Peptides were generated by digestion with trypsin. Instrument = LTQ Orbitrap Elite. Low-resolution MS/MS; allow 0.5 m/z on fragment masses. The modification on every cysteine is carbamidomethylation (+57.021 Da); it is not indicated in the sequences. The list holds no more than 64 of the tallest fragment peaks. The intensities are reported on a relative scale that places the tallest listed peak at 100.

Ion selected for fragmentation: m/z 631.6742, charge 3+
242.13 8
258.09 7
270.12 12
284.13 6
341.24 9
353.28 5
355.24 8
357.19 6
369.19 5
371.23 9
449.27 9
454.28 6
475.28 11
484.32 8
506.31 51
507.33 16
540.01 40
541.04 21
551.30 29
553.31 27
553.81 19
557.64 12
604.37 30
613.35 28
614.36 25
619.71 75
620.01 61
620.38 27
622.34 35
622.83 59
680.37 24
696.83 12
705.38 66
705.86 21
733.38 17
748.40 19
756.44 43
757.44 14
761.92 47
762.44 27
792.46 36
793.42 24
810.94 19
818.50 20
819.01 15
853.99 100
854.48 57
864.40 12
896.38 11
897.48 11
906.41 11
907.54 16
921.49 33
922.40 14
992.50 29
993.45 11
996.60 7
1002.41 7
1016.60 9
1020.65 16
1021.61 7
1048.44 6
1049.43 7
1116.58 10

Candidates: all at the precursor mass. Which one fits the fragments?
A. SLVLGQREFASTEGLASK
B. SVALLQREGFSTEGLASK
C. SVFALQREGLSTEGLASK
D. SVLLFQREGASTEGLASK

B

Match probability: 0.99
Marked peaks: [(853.99, "y16++"), (705.38, "y7"), (761.92, "y14++"), (792.46, "y8"), (604.37, "y6"), (551.30, "b10++"), (793.42, "y8 M+1"), (818.50, "y15++"), (475.28, "y5"), (449.27, "b8++"), (371.23, "b4"), (484.32, "b5"), (258.09, "b3"), (996.60, "y10")]